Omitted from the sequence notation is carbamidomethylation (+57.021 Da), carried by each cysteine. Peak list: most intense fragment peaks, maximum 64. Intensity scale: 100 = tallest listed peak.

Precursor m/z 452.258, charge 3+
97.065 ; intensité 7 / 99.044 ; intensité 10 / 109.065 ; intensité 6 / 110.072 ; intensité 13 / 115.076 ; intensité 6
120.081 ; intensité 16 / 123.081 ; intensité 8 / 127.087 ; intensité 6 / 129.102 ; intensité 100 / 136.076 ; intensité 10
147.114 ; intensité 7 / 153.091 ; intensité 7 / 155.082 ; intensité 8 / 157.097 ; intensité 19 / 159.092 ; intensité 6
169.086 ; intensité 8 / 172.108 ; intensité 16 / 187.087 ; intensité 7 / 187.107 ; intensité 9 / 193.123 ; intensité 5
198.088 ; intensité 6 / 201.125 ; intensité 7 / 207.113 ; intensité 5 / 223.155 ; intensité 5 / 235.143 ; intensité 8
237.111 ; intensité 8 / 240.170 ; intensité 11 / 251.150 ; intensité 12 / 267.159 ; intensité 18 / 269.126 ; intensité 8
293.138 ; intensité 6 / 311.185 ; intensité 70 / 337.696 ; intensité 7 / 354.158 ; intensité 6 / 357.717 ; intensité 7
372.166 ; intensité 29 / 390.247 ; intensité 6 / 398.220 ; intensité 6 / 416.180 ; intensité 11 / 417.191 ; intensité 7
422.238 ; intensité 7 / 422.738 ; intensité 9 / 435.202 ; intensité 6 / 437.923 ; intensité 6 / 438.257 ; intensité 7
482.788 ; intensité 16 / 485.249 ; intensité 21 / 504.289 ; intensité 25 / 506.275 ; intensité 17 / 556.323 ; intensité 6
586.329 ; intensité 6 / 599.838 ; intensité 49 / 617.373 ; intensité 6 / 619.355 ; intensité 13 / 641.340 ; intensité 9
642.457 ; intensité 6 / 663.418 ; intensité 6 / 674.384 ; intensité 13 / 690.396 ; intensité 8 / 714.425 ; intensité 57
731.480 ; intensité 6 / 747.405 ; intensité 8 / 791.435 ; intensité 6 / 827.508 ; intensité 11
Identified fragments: [(110.072, "immonium H"), (120.081, "immonium F"), (129.102, "a1"), (147.114, "y1"), (157.097, "b1"), (223.155, "internal-HL-CO"), (251.150, "internal-HL"), (354.158, "internal-SFH-H2O"), (357.717, "y6 2+"), (372.166, "internal-SFH"), (390.247, "y3"), (398.220, "internal-FHL"), (482.788, "y8 2+"), (485.249, "internal-SFHL"), (504.289, "y4"), (556.323, "y9 2+"), (599.838, "y10 2+"), (617.373, "y5"), (641.340, "b5"), (714.425, "y6"), (827.508, "y7")]
Peptide: (+43.01)-ISFHLPINSRK, near certain
Formula: C61H99N19O16; Bond coverage: 9 of 10; Protein: Transmembrane emp24 domain-containing protein 10 (TMED10, P49755); Position in protein: 32-42; Species: Homo sapiens

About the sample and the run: The sample was taken from Homo sapiens. Experimental condition: strain: U2OS; treatment: untreated; time: 0 h; extract: His10-SUMO-2 conjugate purification (denaturing). The experiment used HCD for fragmentation.